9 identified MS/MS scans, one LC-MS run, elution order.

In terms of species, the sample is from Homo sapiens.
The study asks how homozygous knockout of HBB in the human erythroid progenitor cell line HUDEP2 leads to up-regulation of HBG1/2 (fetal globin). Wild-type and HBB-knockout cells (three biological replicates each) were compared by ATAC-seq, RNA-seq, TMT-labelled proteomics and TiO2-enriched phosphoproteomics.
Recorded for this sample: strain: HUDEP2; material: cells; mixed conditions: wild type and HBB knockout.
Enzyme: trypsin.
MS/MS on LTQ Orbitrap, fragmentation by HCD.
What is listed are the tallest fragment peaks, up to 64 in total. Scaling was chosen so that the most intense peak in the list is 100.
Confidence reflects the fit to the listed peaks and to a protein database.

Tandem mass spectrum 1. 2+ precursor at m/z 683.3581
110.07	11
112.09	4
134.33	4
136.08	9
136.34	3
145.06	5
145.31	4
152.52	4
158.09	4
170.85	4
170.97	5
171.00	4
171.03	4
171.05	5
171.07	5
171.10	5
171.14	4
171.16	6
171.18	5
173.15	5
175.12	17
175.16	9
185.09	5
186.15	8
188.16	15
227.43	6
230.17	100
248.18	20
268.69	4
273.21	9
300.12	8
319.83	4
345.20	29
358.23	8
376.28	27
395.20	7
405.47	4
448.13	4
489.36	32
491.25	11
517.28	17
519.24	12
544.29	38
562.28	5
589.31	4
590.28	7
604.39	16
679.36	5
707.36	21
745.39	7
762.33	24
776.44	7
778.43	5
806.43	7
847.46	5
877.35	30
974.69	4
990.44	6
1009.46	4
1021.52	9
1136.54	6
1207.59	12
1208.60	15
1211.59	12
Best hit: [+229.1629]-DC[+71.0371]AGDDLK[+229.1629]
ID confidence: fairly high
Fragment assignments:
  230.17 tag ion
  345.20 b1
  376.28 y1
  489.36 y2
  491.25 a2
  519.24 b2
  562.28 a3
  590.28 b3
  604.39 y3
  762.33 b5
  776.44 y5
  877.35 b6
  990.44 b7
  1021.52 y7

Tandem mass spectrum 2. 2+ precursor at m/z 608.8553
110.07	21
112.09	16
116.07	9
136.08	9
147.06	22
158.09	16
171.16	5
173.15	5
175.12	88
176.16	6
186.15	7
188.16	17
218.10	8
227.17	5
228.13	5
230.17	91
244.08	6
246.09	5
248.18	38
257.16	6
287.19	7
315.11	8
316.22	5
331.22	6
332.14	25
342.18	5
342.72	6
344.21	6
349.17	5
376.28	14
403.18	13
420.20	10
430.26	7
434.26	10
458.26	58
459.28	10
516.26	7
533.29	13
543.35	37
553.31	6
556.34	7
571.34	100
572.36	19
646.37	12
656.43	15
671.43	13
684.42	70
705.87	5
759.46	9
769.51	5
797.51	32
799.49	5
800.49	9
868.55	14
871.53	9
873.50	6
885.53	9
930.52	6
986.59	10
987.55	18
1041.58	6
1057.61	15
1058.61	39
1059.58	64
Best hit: [+229.1629]-GGNIILAC[+71.0371]R
ID confidence: fairly high
Fragment assignments:
  112.09 immonium R-NH3
  158.09 y1-NH3
  175.12 y1
  218.10 internal AC[+71.0371]-CO
  227.17 internal II
  228.13 internal NI
  230.17 tag ion
  246.09 internal AC[+71.0371]
  287.19 b1
  316.22 a2
  332.14 y2-NH3
  344.21 b2
  349.17 y2
  403.18 y3-NH3
  420.20 y3
  430.26 a3
  458.26 b3
  516.26 y4-NH3
  533.29 y4
  543.35 a4
  571.34 b4
  646.37 y5
  656.43 a5
  684.42 b5
  759.46 y6
  769.51 a6
  797.51 b6
  868.55 b7
  873.50 y7
  930.52 y8

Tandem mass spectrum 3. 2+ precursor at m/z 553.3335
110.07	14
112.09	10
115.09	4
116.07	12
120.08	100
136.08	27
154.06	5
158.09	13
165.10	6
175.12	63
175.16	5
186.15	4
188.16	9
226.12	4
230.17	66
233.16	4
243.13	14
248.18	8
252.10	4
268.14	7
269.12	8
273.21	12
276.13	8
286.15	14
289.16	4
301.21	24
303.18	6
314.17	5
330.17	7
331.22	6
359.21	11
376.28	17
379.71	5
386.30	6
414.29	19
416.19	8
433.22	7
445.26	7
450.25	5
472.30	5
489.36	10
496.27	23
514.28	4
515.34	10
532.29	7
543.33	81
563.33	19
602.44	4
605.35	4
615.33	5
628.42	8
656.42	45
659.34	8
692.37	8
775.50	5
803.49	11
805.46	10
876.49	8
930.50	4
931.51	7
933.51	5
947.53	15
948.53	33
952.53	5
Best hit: (tmt)-AIELFQR
ID confidence: high
Formula: C48[13C]4H85N12[15N]O13 | Error: +2.7 ppm
Fragment assignments:
  112.09 immonium R-NH3
  120.08 immonium F
  158.09 y1-NH3
  175.12 y1
  230.17 tag ion
  243.13 internal IE
  273.21 a1
  276.13 internal FQ
  286.15 y2-NH3
  301.21 b1
  303.18 y2
  386.30 a2
  414.29 b2
  433.22 y3-NH3
  450.25 y3
  515.34 a3
  543.33 b3
  563.33 y4
  628.42 a4
  656.42 b4
  692.37 y5
  775.50 a5
  803.49 b5
  805.46 y6

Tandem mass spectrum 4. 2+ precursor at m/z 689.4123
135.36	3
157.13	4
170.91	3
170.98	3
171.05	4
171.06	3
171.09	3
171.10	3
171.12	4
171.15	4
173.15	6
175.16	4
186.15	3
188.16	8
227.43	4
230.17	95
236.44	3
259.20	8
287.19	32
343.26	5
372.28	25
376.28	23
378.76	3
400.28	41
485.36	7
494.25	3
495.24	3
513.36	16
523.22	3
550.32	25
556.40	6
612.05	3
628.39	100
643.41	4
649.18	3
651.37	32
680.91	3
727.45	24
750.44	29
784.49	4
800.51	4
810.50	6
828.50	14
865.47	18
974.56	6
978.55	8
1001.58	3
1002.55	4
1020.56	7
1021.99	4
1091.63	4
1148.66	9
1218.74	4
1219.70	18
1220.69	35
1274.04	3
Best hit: [+229.1629]-GLLDVTC[+71.0371]K[+229.1629]
ID confidence: fairly high
Fragment assignments:
  230.17 tag ion
  259.20 a1
  287.19 b1
  372.28 a2
  376.28 y1
  400.28 b2
  485.36 a3
  513.36 b3
  550.32 y2
  628.39 b4
  651.37 y3
  727.45 b5
  750.44 y4
  800.51 a6
  810.50 b6-H2O
  828.50 b6
  865.47 y5
  974.56 a7
  978.55 y6
  1002.55 b7
  1091.63 y7

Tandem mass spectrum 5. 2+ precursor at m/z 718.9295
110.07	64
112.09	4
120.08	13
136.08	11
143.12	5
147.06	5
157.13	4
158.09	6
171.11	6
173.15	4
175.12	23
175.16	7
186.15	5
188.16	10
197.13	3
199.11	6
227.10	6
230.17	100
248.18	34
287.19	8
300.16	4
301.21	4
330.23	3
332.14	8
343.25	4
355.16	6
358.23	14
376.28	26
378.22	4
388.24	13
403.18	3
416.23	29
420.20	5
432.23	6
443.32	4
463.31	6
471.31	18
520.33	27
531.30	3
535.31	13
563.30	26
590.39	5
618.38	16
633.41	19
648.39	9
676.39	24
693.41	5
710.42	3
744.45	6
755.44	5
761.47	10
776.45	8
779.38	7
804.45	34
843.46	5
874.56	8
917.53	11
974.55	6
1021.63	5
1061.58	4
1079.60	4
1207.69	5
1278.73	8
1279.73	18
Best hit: (tmt)-GEFLQLGSK(tmt)
ID confidence: high
Formula: C60[13C]8H111N13[15N]2O18 | Error: +0.3 ppm
Fragment assignments:
  120.08 immonium F
  230.17 tag ion
  287.19 b1
  376.28 y1
  388.24 a2
  416.23 b2
  463.31 y2
  520.33 y3
  535.31 a3
  563.30 b3
  633.41 y4
  648.39 a4
  676.39 b4
  710.42 parent-NH3 2+
  744.45 y5-NH3
  761.47 y5
  776.45 a5
  804.45 b5
  874.56 y6
  917.53 b6
  974.55 b7
  1021.63 y7
  1061.58 b8

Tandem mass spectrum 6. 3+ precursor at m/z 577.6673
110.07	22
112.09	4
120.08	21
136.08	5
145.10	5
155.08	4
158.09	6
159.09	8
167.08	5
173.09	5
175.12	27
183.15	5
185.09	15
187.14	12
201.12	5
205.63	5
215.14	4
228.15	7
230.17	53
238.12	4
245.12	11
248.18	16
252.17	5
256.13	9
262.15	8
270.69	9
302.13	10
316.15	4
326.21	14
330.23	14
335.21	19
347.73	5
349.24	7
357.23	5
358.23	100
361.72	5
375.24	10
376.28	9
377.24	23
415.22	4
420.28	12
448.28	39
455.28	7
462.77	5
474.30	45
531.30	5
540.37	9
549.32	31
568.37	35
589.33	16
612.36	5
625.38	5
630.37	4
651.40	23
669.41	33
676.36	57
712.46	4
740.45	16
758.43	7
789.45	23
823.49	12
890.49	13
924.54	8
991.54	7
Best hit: (tmt)-QPLTATTLSDVLSR
ID confidence: high
Formula: C72[13C]4H132N19[15N]O25 | Error: +1.4 ppm
Fragment assignments:
  112.09 immonium R-NH3
  145.10 internal TA-CO
  155.08 internal TA-H2O
  158.09 y1-NH3
  173.09 internal TA
  175.12 y1
  187.14 internal LT-CO
  201.12 internal LS
  215.14 internal LT
  230.17 tag ion
  245.12 y2-NH3
  262.15 y2
  302.13 internal SDV
  316.15 internal LSD
  330.23 a1
  357.23 y3-H2O
  358.23 b1
  375.24 y3
  415.22 internal LSDV
  455.28 b2
  474.30 y4
  540.37 a3
  568.37 b3
  589.33 y5
  651.40 b4-H2O
  669.41 b4
  676.36 y6
  712.46 a5
  740.45 b5
  789.45 y7
  823.49 b6-H2O
  890.49 y8
  924.54 b7-H2O
  991.54 y9

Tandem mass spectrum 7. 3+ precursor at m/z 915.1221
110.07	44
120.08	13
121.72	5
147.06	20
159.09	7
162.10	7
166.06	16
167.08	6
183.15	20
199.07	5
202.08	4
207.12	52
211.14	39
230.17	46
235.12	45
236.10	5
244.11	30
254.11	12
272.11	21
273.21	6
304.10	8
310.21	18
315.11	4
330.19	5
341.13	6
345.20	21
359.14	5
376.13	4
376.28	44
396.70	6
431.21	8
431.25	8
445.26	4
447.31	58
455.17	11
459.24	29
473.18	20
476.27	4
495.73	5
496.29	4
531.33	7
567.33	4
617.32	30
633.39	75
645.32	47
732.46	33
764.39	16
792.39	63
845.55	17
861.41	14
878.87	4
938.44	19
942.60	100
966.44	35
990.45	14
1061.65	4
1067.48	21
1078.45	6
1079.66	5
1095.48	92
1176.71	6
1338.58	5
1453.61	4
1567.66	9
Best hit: [+229.1629]-DNWFC[+71.0371]EPC[+71.0371]SNPHPLVWAK[+229.1629]
ID confidence: fairly high
Fragment assignments:
  110.07 immonium H
  120.08 immonium F
  159.09 immonium W
  183.15 internal PL-CO
  202.08 internal SN
  207.12 internal PH-CO
  211.14 internal PL
  230.17 tag ion
  235.12 internal PH
  244.11 internal PC[+71.0371]-CO
  272.11 internal PC[+71.0371]
  304.10 internal C[+71.0371]E
  310.21 internal PLV
  341.13 internal PC[+71.0371]S-H2O
  345.20 b1
  359.14 internal PC[+71.0371]S
  376.13 internal C[+71.0371]SN
  376.28 y1
  431.25 a2
  445.26 internal PHPL
  447.31 y2
  459.24 b2
  473.18 internal PC[+71.0371]SN
  496.29 internal PLVW
  567.33 internal PLVWA
  617.32 a3
  633.39 y3
  645.32 b3
  732.46 y4
  764.39 a4
  792.39 b4
  845.55 y5
  938.44 a5
  942.60 y6
  966.44 b5
  1067.48 a6
  1078.45 b6-NH3
  1079.66 y7
  1095.48 b6
  1176.71 y8
  1453.61 b9
  1567.66 b10

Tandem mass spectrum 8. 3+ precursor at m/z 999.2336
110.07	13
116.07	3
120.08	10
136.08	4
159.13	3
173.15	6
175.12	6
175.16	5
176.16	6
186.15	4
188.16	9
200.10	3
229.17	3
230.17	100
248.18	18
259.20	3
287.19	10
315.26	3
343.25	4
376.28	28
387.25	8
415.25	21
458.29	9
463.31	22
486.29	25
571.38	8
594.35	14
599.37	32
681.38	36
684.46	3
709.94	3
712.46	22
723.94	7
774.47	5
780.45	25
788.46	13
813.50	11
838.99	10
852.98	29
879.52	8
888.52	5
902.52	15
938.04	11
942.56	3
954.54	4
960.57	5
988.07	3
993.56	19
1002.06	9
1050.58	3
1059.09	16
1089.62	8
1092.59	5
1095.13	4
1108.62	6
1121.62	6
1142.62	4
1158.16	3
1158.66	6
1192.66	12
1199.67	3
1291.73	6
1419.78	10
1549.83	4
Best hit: (tmt)-GQALITFEK(tmt)EEVAQNVVSMSK(tmt)
ID confidence: high
Formula: C124[13C]12H226N29[15N]3O40S | Error: +4.0 ppm
Fragment assignments:
  120.08 immonium F
  200.10 internal QA
  230.17 tag ion
  259.20 a1
  287.19 b1
  376.28 y1
  387.25 a2
  415.25 b2
  458.29 a3
  463.31 y2
  486.29 b3
  571.38 a4
  594.35 y3
  599.37 b4
  681.38 y4
  684.46 a5
  712.46 b5
  723.94 b9 2+
  780.45 y5
  788.46 b10 2+
  813.50 b6
  852.98 b11 2+
  879.52 y6
  902.52 b12 2+
  938.04 b13 2+
  942.56 b7-H2O
  960.57 b7
  993.56 y7
  1002.06 b14 2+
  1050.58 b15-NH3 2+
  1059.09 b15 2+
  1089.62 b8
  1108.62 b16 2+
  1121.62 y8
  1142.62 y16 2+
  1158.16 b17 2+
  1158.66 b17 2+ isotope
  1192.66 y9
  1291.73 y10

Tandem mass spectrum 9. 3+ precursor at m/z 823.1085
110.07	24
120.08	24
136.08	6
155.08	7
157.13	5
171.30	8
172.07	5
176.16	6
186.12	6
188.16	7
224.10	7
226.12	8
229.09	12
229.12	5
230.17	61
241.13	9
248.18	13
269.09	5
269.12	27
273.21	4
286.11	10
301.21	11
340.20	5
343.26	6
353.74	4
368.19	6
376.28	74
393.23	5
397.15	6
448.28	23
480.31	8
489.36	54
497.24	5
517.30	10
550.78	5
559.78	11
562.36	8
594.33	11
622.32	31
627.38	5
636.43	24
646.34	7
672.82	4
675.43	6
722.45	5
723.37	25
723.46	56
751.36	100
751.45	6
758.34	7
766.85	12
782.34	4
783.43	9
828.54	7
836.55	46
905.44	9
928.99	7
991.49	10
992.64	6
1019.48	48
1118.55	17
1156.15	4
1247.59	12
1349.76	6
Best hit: [+229.1629]-AFC[+71.0371]EPGNVENNGVLSFIK[+229.1629]
ID confidence: fairly high
Fragment assignments:
  120.08 immonium F
  155.08 internal PG
  172.07 internal GN
  229.09 internal NN
  229.12 internal VE
  230.17 tag ion
  269.12 internal PGN
  273.21 a1
  286.11 internal NNG
  301.21 b1
  368.19 internal PGNV
  376.28 y1
  448.28 b2
  489.36 y2
  497.24 internal PGNVE
  594.33 a3
  622.32 b3
  636.43 y3
  723.37 a4
  723.46 y4
  751.36 b4
  836.55 y5
  905.44 b6
  991.49 a7
  992.64 y7
  1019.48 b7
  1118.55 b8
  1247.59 b9
  1349.76 y10